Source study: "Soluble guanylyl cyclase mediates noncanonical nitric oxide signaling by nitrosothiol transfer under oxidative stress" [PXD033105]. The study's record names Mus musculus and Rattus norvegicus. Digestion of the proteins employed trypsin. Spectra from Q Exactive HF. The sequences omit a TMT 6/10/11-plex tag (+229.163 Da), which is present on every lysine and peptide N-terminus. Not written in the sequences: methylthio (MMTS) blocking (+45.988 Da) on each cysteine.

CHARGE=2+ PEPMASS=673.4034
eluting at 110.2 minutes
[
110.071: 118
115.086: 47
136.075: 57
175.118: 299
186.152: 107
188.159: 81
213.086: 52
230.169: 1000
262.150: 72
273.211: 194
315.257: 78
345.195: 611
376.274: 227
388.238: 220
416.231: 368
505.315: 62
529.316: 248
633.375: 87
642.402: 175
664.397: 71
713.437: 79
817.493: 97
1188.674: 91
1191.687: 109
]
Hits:
#1 DAILAQEK, 0.99
Mods: only the fixed ones; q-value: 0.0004; Measured neutral mass: 1344.792 Da; Order not shown by the fragments: none
Identified fragments: 230.17 is whole tag, 345.20 is b1+, 376.27 is y1+, 388.24 is a2+, 416.23 is b2+, 505.32 is y2+, 529.32 is b3+, 633.38 is y3+, 642.40 is b4+, 664.40 is precursor-H2O++, 713.44 is b5+, 817.49 is y5+